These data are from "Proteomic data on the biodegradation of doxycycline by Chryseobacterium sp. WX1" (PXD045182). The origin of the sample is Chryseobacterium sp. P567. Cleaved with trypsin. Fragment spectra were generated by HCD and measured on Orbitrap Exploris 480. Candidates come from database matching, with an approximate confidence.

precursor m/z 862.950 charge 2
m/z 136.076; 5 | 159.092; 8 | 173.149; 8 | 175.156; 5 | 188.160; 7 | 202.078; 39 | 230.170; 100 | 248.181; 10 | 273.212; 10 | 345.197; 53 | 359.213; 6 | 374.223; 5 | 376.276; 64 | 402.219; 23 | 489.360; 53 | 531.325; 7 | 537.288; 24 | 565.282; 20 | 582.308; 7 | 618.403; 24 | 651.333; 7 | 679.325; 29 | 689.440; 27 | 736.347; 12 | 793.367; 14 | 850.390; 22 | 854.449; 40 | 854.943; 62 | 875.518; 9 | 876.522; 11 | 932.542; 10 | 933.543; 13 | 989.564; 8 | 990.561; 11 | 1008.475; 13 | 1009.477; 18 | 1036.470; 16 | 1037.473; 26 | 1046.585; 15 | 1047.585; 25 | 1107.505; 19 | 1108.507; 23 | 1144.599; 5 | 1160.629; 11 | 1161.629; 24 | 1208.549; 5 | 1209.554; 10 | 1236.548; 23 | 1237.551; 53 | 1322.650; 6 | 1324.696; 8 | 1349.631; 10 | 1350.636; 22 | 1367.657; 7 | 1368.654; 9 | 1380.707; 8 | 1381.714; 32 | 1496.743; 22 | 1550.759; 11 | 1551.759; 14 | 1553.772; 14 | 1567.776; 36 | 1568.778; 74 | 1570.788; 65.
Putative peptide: [+229.1629]-DGYNGGGWAELK[+229.1629] - 0.99
Share of listed intensity explained: 51%
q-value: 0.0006
Precursor neutral mass: 1723.885 Da
Identified fragments: 136.076 -> imm. Y, 159.092 -> imm. W, 230.170 -> whole tag, 345.197 -> b1, 374.223 -> a2, 376.276 -> y1, 402.219 -> b2, 489.360 -> y2, 537.288 -> a3, 565.282 -> b3, 618.403 -> y3, 651.333 -> a4, 679.325 -> b4, 689.440 -> y4, 736.347 -> b5, 793.367 -> b6, 850.390 -> b7, 854.449 -> precursor-NH3²⁺, 875.518 -> y5, 932.542 -> y6, 989.564 -> y7, 1008.475 -> a8, 1036.470 -> b8, 1046.585 -> y8, 1107.505 -> b9, 1108.507 -> b9 13C, 1160.629 -> y9, 1208.549 -> a10, 1236.548 -> b10, 1349.631 -> b11, 1380.707 -> y11